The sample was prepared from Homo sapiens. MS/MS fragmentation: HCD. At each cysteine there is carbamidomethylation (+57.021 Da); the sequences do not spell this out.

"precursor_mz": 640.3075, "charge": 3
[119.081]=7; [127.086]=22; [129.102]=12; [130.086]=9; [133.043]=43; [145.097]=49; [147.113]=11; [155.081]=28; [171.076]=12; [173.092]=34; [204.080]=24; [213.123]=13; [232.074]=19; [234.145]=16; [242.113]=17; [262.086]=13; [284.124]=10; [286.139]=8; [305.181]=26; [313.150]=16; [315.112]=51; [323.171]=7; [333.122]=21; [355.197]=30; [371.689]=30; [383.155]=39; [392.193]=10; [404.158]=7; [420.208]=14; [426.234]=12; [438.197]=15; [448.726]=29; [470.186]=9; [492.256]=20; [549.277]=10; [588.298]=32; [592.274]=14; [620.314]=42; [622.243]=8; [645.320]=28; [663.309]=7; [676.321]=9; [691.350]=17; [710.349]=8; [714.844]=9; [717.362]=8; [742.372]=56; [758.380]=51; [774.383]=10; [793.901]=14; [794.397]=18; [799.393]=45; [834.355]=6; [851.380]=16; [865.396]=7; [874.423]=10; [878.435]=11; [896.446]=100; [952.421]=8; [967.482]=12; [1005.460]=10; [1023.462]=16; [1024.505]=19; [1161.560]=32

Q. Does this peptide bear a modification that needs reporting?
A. Yes. Modification(s): deamidation on Q7.

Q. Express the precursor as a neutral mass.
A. It comes to 1917.901 Da, via (m/z − 1.00728) × 3.

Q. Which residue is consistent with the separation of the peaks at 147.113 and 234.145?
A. Peak-to-peak difference 87.032; matches serine (S), residue mass 87.032.

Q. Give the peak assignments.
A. 147.11 = y(1) +K; 234.15 = y(2) +S; 305.18 = y(3) +A; 420.21 = y(4) +D; 588.30 = y(6) +PA; 645.32 = y(7) +G; 742.37 = y(8) +P; 371.69 = y(8)^2; 799.39 = y(9) +G; 896.45 = y(10) +P; 448.73 = y(10)^2; 967.48 = y(11) +A; 1024.51 = y(12) +G; 1161.56 = y(13) +H; 952.42 = b(9); 1023.46 = b(10) +A; 714.84 = b(15)^2; 129.10 = y(1)-H2O; 130.09 = y(1)-NH3; 286.14 = y(6)-NH3^2; 878.44 = y(10)-H2O; 851.38 = y(18)-H2O^2; 1005.46 = b(10)-H2O; 127.09 = internal PG-CO; 145.10 = internal AT-CO; 155.08 = internal PG; 173.09 = internal AT; 204.08 = internal CA-CO; 232.07 = internal CA; 262.09 = internal TC; 284.12 = internal PAD; 315.11 = internal ATC-H2O; 323.17 = internal APGP; 333.12 = internal ATC; 404.16 = internal ATCA; 438.20 = internal PGPAD; 133.04 = imm C(cam)

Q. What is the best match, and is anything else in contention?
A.
* KATCAPQ[Deamidated]HGAPGPGPADASK | 0.99

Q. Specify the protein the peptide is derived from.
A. Filamin-A (FLNA, P21333), residues 2540 to 2559.

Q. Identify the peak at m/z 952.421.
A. m/z: 952.421 | Ion: b(9) | Description: the first 9 residues (KATCAPQHG), charge 1+

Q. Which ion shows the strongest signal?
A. The peak at m/z 896.446 is the ion y(10), which here means the last 10 residues (PGPGPADASK), charge 1+.

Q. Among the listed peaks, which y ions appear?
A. y1, y2, y3, y4, y6, y7, y8, y9, y10, y11, y12 and y13.